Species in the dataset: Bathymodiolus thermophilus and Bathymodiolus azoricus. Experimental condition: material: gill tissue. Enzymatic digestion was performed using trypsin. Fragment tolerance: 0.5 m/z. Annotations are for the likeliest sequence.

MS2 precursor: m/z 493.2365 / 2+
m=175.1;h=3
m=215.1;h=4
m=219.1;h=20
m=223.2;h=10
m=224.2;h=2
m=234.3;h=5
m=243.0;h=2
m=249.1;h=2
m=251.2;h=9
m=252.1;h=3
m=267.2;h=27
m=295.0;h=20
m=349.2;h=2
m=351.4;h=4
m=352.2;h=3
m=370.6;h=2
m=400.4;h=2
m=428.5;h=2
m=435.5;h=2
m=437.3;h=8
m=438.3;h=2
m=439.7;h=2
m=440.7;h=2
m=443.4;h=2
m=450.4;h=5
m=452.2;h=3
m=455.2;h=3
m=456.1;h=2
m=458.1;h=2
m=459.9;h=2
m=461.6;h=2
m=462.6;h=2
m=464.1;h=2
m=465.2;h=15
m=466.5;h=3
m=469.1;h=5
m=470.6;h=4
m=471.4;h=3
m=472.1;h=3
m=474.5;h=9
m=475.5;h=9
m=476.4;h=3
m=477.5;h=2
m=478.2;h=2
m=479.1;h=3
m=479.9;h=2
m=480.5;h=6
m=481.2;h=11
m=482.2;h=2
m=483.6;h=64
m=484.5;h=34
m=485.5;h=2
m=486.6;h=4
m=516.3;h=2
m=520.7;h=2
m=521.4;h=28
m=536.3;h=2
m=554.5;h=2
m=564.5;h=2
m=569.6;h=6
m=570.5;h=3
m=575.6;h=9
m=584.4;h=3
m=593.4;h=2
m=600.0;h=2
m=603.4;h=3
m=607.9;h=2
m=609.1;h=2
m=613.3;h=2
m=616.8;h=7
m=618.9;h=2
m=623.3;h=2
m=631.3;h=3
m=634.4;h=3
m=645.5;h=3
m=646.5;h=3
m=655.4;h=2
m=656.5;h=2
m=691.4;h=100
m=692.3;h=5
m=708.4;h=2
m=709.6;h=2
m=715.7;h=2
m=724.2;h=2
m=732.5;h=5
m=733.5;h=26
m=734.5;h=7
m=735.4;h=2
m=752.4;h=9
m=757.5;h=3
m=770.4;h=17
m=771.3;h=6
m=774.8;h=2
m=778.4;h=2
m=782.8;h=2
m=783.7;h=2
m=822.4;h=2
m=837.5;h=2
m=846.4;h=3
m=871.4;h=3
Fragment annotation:
- 234.3: y2 +SK
- 450.4: y4 +TD
- 521.4: y5 +A
- 634.4: y6 +I
- 691.4: y7 +G
- 295.0: b2 +YM
- 465.2: b4 +GI
- 536.3: b5 +A
- 752.4: b7 +TD
- 267.2: a2
- 692.3: y7 isotope
Proposed peptides:
  YMGIATDSK (confident, 99%)
Elemental formula: C42H68N10O15S; Error: -0.2 ppm; Bond coverage: 5 of 8